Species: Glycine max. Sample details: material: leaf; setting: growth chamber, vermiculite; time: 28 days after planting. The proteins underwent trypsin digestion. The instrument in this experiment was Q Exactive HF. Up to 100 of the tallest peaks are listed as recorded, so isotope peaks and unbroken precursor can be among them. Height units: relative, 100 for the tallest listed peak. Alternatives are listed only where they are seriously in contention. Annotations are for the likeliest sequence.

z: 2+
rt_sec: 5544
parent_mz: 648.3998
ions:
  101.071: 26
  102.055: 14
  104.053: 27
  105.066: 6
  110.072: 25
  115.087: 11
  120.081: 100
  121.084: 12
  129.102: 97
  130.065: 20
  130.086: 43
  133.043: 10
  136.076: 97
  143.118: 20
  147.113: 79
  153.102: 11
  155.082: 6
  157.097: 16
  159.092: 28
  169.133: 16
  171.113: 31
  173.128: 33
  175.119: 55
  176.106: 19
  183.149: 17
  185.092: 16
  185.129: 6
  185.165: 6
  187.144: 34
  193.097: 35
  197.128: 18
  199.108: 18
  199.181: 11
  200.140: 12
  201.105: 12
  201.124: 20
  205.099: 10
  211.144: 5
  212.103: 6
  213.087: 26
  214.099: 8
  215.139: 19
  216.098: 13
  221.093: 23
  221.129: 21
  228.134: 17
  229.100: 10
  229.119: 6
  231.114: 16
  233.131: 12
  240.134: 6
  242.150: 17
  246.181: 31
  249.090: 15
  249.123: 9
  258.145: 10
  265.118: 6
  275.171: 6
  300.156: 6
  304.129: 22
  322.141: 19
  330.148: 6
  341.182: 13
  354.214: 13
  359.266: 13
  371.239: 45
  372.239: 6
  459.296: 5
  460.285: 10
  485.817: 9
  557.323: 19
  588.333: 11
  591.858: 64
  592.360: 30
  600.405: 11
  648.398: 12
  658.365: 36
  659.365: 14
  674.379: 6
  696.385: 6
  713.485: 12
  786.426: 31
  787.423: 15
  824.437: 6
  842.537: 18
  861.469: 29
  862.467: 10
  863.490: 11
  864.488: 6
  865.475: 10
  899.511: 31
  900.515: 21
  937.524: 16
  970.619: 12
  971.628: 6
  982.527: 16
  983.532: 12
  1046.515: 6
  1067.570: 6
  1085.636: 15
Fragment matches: y1 +K = 147.113, y2 +V = 246.181, y3 +I = 359.266, y5 +LQ = 600.405, y6 +I = 713.485, y7 +E = 842.537, y8 +K = 970.619, y8^2 = 485.817, y9 +D = 1085.636, y10^2 +P = 591.858, b2 +IP = 211.144, b6 = 696.385, b8 +LQ = 937.524, y1-18 = 129.102, y1-17 = 130.086, a2 = 183.149, parent^2 = 648.398, immonium Q = 101.071, immonium E = 102.055, y10^2 13C = 592.360, y8 13C = 971.628
Possible peptides:
* IPDKEILQIVK (prob. 0.65)
* IPDKEILQLVK (prob. 0.30)
Leucine and isoleucine cannot be told apart here.
Precursor neutral mass: 1294.785 Da